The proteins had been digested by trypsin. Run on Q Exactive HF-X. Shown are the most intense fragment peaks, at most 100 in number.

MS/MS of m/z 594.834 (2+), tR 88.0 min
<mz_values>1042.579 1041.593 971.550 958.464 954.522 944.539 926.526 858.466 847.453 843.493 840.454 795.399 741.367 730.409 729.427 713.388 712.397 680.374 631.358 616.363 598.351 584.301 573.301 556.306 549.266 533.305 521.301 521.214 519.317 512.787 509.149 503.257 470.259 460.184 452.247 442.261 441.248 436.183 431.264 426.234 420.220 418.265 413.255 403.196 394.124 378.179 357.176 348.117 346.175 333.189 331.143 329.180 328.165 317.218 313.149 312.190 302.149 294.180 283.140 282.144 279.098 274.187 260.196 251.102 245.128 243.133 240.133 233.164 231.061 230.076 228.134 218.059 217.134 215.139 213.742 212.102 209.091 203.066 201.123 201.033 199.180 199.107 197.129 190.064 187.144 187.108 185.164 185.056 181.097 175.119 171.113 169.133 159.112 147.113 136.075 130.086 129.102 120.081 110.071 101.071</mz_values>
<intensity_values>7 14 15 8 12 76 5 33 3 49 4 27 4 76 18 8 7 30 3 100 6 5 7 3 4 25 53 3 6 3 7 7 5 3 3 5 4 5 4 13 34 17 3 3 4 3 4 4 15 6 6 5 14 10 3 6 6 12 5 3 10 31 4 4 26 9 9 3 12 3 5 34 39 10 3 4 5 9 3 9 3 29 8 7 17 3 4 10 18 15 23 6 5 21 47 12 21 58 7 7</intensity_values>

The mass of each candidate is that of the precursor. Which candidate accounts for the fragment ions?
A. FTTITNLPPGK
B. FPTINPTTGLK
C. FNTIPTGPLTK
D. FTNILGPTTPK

B
The b and y ion matches total 3 for A, 14 for B, 5 for C and 3 for D.

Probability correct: 99%
Matched peaks:
120.081 imm. F
129.102 y1-H2O
130.086 y1-NH3
147.113 y1
171.113 GL internal
181.097 PT-H2O internal
187.144 TI-CO internal
197.129 TI-H2O internal
199.107 PT internal
212.102 NP internal
215.139 TI internal
217.134 a2
228.134 IN internal
245.128 b2
260.196 y2
294.180 PTI-H2O internal
312.190 PTI internal
313.149 NPT internal
317.218 y3
328.165 b3-H2O
329.180 TIN internal
346.175 b3
357.176 PTTG internal
418.265 y4
426.234 PTIN internal
441.248 b4-H2O
470.259 PTTGL internal
512.787 y10-NH3++
519.317 y5
521.301 y10++
573.301 b5
598.351 y6-H2O
616.363 y6
712.397 y7-H2O
713.388 y7-NH3
730.409 y7
843.493 y8
926.526 y9-H2O
944.539 y9
1041.593 y10